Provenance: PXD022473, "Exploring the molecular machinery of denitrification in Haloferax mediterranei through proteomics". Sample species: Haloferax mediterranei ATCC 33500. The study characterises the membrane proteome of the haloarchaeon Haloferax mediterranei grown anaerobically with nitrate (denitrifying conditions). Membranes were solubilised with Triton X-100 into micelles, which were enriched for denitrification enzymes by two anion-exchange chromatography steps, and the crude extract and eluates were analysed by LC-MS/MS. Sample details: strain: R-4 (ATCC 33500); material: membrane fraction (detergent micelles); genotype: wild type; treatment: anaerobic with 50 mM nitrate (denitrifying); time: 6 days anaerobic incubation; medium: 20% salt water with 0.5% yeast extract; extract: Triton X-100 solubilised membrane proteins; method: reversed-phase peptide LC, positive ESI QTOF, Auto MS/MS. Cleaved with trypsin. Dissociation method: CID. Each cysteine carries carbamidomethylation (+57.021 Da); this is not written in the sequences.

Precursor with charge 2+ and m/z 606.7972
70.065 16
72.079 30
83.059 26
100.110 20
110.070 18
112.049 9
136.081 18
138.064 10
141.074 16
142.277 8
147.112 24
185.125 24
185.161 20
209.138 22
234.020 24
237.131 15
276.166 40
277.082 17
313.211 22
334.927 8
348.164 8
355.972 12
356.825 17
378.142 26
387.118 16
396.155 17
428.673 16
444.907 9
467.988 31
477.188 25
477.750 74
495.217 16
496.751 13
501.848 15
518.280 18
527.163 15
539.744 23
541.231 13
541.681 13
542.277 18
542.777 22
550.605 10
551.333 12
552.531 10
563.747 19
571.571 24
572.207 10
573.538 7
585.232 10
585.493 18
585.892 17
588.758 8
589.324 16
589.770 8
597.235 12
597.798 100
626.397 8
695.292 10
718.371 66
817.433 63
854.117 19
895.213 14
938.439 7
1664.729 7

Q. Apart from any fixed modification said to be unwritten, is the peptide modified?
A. No reportable modification.

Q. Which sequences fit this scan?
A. EEHVEALETR
Match confidence: 99%

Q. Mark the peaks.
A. 597.798 is prec-H2O++, 477.750 is y8++, 718.371 is y6, 817.433 is y7, 276.166 is y2, 72.079 is imm(V), 378.142 is b3-H2O, 542.777 is y9++ iso1, 110.070 is imm(H), 518.280 is y4, 542.277 is y9++, 396.155 is b3, 495.217 is b4, 589.324 is y5, 695.292 is b6

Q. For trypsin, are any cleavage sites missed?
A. None.

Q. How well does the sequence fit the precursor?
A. Computed m/z 606.7964, giving +1.3 ppm error.